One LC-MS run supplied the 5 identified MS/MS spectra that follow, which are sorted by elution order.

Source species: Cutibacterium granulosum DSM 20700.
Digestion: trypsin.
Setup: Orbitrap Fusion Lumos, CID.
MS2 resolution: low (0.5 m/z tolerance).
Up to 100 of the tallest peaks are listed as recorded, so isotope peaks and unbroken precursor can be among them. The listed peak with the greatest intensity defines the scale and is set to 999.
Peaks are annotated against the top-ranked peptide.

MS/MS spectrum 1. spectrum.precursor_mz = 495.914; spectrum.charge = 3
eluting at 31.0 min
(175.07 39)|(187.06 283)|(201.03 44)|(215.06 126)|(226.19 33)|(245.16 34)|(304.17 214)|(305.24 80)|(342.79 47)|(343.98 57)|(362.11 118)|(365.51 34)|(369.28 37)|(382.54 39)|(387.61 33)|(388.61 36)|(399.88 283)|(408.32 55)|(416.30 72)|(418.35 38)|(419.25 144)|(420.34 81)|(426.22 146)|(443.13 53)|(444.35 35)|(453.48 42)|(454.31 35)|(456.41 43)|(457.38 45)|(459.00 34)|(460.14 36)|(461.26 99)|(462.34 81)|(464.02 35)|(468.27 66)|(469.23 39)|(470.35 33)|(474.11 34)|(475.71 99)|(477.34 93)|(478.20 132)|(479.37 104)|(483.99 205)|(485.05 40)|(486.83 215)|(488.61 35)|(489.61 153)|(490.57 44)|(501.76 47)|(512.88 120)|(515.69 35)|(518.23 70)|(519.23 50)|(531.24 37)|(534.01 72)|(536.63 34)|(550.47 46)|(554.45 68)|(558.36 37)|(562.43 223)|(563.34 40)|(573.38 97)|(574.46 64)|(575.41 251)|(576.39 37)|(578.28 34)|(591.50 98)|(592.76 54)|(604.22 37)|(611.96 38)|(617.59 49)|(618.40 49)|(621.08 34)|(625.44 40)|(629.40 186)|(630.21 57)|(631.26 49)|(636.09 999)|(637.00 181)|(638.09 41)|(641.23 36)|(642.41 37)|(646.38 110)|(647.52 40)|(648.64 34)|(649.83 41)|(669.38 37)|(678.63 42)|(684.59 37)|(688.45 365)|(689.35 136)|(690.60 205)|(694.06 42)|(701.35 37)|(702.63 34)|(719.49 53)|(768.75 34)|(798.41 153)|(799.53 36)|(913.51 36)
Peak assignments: y1 (175.07) | y2 (304.17) | y3 (419.25) | y4 (518.23) | y5 (646.38) | y8²⁺ (512.88) | y9²⁺ (562.43) | y10²⁺ (636.09) | b2 (215.06) | b3 (362.11) | b4 (461.26) | b10²⁺ (591.50) | a2 (187.06) | b8-NH3²⁺ or b8-H2O²⁺ (475.71) | prec-H2O³⁺ (489.61) | y5+i (647.52)
Proposed sequence: DVM(ox)VHIQQVDER isolated at M+1 (prob. 0.99)

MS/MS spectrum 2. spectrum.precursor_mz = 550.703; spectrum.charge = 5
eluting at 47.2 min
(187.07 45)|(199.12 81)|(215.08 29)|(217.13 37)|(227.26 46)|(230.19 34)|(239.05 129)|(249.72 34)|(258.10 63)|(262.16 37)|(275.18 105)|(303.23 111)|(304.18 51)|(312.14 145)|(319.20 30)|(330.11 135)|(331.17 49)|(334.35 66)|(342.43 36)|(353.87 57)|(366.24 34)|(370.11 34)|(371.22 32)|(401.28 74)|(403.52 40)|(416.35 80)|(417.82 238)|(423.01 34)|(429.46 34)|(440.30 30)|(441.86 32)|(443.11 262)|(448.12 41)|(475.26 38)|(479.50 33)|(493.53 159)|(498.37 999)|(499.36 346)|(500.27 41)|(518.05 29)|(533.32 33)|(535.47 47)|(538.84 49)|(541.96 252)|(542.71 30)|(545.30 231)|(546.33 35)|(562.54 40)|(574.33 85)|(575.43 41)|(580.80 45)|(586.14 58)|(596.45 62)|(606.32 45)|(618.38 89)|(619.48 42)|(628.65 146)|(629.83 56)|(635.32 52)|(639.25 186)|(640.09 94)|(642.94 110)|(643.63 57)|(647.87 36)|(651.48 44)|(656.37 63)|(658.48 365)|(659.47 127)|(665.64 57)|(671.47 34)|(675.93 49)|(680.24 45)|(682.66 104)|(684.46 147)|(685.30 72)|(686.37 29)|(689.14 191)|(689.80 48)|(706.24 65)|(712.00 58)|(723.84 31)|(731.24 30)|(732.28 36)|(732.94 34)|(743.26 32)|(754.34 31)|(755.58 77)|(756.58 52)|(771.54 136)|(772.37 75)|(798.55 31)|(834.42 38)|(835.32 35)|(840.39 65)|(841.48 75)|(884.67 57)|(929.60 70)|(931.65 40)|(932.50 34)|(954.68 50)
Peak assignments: y3 (401.28) | y4 (498.37) | y5 (684.46) | y6 (755.58) | y11²⁺ (642.94) | y17³⁺ (639.25) | b2 (239.05) | b3 (370.11) | b5 (635.32) | b6 (706.24) | b7 (834.42) | b7²⁺ (417.82) | b5-NH3 (618.38) | b19³⁺ or b6-NH3 (689.14) | y4+i (499.36) | b5-NH3+i (619.48) | y5+i (685.30)
Proposed sequence: THMQHAQPVLLAHHLAAHAWPLIR isolated at M+1 (prob. 0.99)

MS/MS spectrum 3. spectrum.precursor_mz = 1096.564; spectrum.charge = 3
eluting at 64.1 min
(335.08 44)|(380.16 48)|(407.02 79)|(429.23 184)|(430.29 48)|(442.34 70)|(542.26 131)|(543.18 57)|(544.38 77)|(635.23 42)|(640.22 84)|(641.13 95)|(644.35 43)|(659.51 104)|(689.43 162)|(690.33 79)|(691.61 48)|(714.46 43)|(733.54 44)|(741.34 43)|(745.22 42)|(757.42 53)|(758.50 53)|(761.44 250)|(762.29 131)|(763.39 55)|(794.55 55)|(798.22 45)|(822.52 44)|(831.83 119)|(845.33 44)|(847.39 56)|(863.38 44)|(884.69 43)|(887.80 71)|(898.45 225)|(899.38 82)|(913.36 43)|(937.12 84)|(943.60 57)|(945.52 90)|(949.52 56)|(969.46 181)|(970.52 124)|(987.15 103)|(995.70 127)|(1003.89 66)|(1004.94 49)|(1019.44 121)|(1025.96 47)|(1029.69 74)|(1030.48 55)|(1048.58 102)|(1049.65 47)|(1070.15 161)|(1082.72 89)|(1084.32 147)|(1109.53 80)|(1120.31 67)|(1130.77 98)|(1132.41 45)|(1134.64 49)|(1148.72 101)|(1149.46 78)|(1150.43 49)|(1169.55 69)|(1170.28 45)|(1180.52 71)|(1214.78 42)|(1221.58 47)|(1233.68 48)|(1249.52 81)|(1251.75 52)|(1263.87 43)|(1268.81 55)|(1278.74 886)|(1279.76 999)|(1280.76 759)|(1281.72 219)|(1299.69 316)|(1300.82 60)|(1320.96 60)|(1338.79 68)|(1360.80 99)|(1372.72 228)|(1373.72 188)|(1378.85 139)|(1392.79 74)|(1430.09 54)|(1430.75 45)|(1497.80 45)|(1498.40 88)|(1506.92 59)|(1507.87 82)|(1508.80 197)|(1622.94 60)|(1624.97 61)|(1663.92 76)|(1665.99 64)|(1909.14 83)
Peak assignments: y7 (761.44) | y8 (898.45) | y9 (969.46) | y10 (1082.72) | y12 (1278.74) | y12²⁺ (640.22) | y14 (1506.92) | b3 (429.23) | b4 (542.26) | b5 (689.43) | b10 (1148.72) | b11 (1249.52) | b14 (1622.94) | y13-NH3 (1360.80) | b17-H2O²⁺ (945.52) | y16²⁺ or b15-H2O²⁺ (831.83) | b3+i (430.29) | b4+i (543.18) | b5+i (690.33) | y7+i (762.29) | y8+i (899.38) | y9+i (970.52)
Proposed sequence: YQHLFGTTVTTPLYGVEVPVIAHPAAEMDK isolated at M+3 (prob. 0.95)

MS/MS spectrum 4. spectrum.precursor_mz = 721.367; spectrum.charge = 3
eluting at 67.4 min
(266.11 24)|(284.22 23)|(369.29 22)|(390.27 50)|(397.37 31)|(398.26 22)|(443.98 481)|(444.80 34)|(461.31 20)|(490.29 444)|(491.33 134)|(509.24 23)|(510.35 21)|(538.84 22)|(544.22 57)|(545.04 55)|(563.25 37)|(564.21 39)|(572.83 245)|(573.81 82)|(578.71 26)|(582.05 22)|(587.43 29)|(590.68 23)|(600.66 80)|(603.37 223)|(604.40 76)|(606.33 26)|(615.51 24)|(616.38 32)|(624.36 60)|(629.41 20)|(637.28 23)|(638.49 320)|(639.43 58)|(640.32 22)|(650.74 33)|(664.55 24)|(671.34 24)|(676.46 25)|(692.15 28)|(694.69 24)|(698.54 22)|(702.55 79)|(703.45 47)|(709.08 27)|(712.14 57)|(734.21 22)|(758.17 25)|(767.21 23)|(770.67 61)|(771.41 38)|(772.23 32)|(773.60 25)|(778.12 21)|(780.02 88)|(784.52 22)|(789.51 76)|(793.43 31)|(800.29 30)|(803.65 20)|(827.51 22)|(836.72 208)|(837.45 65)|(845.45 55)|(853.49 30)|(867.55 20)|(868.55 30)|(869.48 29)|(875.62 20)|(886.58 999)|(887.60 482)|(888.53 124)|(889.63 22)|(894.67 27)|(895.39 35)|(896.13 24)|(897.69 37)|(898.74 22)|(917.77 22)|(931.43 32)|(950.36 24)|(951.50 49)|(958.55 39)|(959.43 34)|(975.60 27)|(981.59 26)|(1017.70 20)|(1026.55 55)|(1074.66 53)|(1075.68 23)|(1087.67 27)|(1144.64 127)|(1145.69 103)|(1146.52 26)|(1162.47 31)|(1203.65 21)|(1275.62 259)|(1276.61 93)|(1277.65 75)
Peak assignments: y4 (490.29) | y5 (603.37) | y6 (702.55) | y7 (789.51) | y8 (886.58) | y8²⁺ (443.98) | y9 (1017.70) | y10 (1074.66) | y11 (1203.65) | y15²⁺ (853.49) | b7 (845.45) | b10 (1144.64) | b10²⁺ (572.83) | b11 (1275.62) | b11²⁺ (638.49) | b14²⁺ (780.02) | b15²⁺ (836.72) | y8-H2O (868.55) | y4+i (491.33) | y5+i (604.40) | y6+i (703.45) | y8+i (887.60) | y10+i (1075.68) | b10+i (1145.69) | b11+i (1276.61)
Proposed sequence: RALDEMEIEGMPSVIPFAR isolated at M+1 (prob. 0.99)

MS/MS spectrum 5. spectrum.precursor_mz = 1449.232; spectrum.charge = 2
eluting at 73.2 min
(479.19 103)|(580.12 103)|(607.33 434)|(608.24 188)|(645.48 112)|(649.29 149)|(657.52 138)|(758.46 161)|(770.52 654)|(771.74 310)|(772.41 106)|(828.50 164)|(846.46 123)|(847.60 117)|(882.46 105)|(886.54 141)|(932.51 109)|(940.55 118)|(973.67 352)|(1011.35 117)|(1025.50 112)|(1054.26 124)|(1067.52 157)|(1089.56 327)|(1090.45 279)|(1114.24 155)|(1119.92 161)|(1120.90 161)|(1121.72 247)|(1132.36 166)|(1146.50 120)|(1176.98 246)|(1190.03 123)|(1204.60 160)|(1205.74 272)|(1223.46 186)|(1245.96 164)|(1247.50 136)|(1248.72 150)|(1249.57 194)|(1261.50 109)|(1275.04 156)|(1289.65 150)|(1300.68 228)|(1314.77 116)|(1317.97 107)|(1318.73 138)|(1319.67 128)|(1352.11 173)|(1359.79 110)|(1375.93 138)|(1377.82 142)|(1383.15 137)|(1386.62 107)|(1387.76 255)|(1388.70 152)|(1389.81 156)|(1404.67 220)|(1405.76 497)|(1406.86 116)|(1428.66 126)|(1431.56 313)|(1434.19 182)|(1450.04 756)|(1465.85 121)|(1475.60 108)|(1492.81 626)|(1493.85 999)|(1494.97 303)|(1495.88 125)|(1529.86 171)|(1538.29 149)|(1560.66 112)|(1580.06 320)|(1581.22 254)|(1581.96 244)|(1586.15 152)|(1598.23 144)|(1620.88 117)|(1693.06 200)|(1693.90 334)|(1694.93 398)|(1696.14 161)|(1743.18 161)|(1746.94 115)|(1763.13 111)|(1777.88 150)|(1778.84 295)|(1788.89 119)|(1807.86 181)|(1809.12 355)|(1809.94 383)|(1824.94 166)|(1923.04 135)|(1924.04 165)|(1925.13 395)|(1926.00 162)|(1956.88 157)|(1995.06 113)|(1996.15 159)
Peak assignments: y6 (657.52) | y7 (770.52) | y11 (1248.72) | y13 (1492.81) | y14 (1580.06) | y15 (1693.06) | y16 (1807.86) | y17 (1923.04) | b4 (479.19) | b5 (607.33) | b8 (846.46) | b10 (1089.56) | b11 (1204.60) | b13 (1404.67) | b16 (1777.88) | b17 (1925.13) | b7-NH3 (758.46) | b8-H2O (828.50) | b12-NH3 (1300.68) | b13-H2O (1386.62) | b13-NH3 (1387.76) | a12 (1289.65) | b5+i (608.24) | b10+i (1090.45) | b13-NH3+i (1388.70) | y14+i (1581.22) | y17+i (1924.04) | b17+i (1926.00)
Proposed sequence: IHVEQPAAQDDLSPFEFSDLGQALLR isolated at M+1 (prob. 0.90)